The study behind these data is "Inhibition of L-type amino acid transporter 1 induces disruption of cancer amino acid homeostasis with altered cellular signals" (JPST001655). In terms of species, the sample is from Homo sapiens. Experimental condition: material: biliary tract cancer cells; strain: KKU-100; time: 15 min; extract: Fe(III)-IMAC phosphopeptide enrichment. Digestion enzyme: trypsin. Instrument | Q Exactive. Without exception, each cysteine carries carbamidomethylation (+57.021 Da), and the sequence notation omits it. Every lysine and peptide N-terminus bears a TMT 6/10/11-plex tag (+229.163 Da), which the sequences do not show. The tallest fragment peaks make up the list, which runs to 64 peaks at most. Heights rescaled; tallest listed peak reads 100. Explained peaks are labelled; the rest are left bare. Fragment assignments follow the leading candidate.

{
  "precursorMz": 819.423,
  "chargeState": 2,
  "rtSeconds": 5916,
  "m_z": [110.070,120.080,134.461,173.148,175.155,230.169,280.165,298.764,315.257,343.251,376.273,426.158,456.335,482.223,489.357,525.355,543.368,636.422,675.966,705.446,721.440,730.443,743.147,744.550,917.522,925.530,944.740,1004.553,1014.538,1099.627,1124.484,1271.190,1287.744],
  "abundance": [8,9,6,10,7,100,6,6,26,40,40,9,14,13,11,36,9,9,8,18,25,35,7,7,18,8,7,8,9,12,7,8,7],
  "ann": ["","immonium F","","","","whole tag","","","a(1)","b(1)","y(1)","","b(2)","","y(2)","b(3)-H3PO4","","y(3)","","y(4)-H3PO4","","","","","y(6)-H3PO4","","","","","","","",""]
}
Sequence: ILS[Phospho]PDS[Phospho]FIK
Est. probability: 99%
Other possibilities: n/a
Calculated mass: 1636.8284 Da; Share of listed intensity explained: 59%; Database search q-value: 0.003; From protein: Abnormal spindle-like microcephaly-associated protein (ASPM, Q8IZT6); Species: Homo sapiens; Measured neutral mass: 1636.831 Da; Stretches of unproven order: S3-S6